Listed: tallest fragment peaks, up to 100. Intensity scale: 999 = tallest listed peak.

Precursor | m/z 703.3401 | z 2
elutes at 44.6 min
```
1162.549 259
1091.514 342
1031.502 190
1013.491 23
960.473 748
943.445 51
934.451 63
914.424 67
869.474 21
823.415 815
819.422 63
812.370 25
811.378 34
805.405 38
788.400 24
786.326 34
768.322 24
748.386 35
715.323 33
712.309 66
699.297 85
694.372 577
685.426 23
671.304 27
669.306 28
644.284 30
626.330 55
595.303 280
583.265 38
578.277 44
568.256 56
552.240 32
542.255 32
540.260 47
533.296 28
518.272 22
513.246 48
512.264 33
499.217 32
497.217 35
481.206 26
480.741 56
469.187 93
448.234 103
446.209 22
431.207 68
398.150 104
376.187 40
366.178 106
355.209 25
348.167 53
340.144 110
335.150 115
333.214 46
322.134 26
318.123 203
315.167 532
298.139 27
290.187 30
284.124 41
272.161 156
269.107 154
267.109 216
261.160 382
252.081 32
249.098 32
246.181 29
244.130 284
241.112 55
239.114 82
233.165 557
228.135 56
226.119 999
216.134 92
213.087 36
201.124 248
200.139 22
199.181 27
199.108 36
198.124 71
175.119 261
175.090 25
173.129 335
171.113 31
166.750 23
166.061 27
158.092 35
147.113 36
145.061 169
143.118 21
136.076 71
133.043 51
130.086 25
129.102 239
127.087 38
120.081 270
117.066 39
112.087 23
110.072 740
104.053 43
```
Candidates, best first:
- (+43.01)-TVAMHEVFLC(+57.02)R (99%)
Mods: carbamylation on the N-terminus and carbamidomethylation on C10
Formula: C60H96N18O17S2
Calculated monoisotopic mass: 1404.6642 Da
Precursor mass error: +1.0 ppm
Matched intensity: 77%
Bond coverage: 10 of 10
Protein: Sorting nexin-6 (SNX6, Q9UNH7)
Location: 140-150
Measured neutral mass: 1404.666 Da
Order taken from the database: none
Matched peaks:
y1: 175.12
y2: 335.15
y3: 448.23
y4: 595.30
y5: 694.37
y6: 823.42
y7: 960.47
y7++: 480.74
y8: 1091.51
y9: 1162.55
b1: 145.06
b2: 244.13
b3: 315.17
b4: 446.21
b5: 583.27
b6: 712.31
b7: 811.38
y1-NH3: 158.09
y2-NH3: 318.12
y3-NH3: 431.21
y4-NH3: 578.28
y6-H2O: 805.41
y7-NH3: 943.45
b2-H2O: 226.12
a1: 117.07
a2: 216.13
internal VA-CO: 143.12
internal VA: 171.11
internal FL-CO: 233.17
internal HE-CO: 239.11
internal MH-CO: 241.11
internal HE-H2O: 249.10
internal FL: 261.16
internal HE: 267.11
internal MH: 269.11
internal AMH: 340.14
internal HEV-H2O: 348.17
internal HEV: 366.18
internal EVF: 376.19
internal MHE: 398.15
internal AMHE: 469.19
internal MHEV: 497.22
internal HEVF: 513.25
immonium M: 104.05
immonium H: 110.07
immonium R-NH3: 112.09
immonium F: 120.08
immonium C(cam): 133.04

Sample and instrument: Biological source: Homo sapiens. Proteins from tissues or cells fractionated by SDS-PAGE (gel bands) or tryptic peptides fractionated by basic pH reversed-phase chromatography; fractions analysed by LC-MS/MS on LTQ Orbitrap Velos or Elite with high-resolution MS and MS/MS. Sample details: clinical group: histologically normal; time: adult; material: CD4+ T cells; extract: basic reversed-phase peptide fractionation; method: basic reversed-phase fractionation, LTQ Orbitrap Velos; fraction: 19. The proteins were cleaved with trypsin. Ions fragmented via HCD.